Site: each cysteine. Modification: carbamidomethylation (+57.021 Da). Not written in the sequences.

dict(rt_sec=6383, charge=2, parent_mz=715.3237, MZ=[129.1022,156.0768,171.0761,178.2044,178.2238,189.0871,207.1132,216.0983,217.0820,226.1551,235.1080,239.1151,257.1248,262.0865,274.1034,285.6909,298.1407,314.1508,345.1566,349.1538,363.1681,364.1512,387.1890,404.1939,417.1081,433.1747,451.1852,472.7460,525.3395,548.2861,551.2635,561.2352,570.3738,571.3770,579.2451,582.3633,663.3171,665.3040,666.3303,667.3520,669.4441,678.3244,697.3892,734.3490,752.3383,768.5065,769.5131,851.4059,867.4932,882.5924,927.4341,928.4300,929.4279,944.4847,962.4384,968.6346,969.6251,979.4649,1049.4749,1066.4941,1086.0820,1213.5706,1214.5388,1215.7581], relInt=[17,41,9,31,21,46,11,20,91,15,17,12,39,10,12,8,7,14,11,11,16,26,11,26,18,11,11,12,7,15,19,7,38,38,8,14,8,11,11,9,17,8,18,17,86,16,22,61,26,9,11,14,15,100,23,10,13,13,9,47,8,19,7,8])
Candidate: SEFSQVSNFFTH
Confidence: 99%
Modified residues: none | Precursor mass error: +1.3 ppm | Share of listed intensity explained: 52% | Bond coverage: 10 of 11 | From protein: Histidine-rich glycoprotein (EGK_11809, G7MJ28) | Measured neutral mass: 1428.633 Da | Cleavage: one end was not made by the enzyme | Stretches of unproven order: S1-E2
Annotation: 156.0768 = y1 | 189.0871 = a2 | 207.1132 = int. FS-28 | 216.0983 = int. SQ | 217.0820 = b2 | 235.1080 = int. FS | 239.1151 = y2-18 | 257.1248 = y2 | 345.1566 = int. FSQ-18 | 349.1538 = int. SNF | 363.1681 = int. FSQ | 364.1512 = b3 | 404.1939 = y3 | 433.1747 = b4-18 | 451.1852 = b4 | 551.2635 = y4 | 561.2352 = b5-18 | 579.2451 = b5 | 665.3040 = y5 | 752.3383 = y6 | 851.4059 = y7 | 962.4384 = y8-17 | 979.4649 = y8 | 1049.4749 = y9-17 | 1066.4941 = y9 | 1213.5706 = y10

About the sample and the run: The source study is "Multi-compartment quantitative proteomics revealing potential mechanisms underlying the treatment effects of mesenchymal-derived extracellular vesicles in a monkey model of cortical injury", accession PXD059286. Material from Macaca mulatta was analysed. Conditions of this sample: material: depleted plasma; health: cortical injury of primary motor cortex; time: 14 days after injury (before second infusion). Enzyme: trypsin. These are HCD spectra acquired on Orbitrap Fusion Lumos.